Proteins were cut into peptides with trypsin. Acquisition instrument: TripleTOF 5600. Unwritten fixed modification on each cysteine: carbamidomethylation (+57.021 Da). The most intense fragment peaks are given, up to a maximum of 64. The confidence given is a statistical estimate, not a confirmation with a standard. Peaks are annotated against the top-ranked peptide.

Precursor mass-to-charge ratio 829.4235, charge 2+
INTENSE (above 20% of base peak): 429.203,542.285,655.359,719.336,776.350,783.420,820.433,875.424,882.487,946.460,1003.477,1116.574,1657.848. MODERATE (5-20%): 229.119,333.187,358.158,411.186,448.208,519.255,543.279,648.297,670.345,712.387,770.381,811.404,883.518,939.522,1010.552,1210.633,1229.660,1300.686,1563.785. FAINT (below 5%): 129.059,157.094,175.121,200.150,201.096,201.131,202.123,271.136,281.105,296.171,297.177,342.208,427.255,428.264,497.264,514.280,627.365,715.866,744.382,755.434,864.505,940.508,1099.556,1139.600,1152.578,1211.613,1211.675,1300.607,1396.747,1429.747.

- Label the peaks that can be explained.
  y(1) 175.121
y(3) 333.187
y(4) 448.208
y(5) 519.255
y(6) 648.297
y(7) 719.336
y(8) 776.350
y(9) 875.424
y(10) 946.460
y(11) 1003.477
y(12) 1116.574
y(13) 1229.660
y(14) 1300.686
y(15) 1429.747
b(2) 229.119
b(3) 358.158
b(4) 429.203
b(5) 542.285
b(6) 655.359
b(7) 712.387
b(8) 783.420
b(9) 882.487
b(10) 939.522
b(11) 1010.552
b(12) 1139.600
b(13) 1210.633
y(12)-NH3 1099.556
b(4)-H2O 411.186
a(8) 755.434
precursor-H2O²⁺ 820.433
precursor 1657.848
internal IEAI 427.255

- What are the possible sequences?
  DIEAILGAVGAEADASR
Match confidence: 99%
Alternative assignments: none

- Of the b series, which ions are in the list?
  b2, b3, b4, b5, b6, b7, b8, b9, b10, b11, b12 and b13.

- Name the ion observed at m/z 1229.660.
  The signal at m/z 1229.660 is annotated y(13): the last 13 residues (ILGAVGAEADASR), charge 1+.

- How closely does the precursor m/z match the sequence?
  Error +0.3 ppm vs. calculated m/z 829.4232.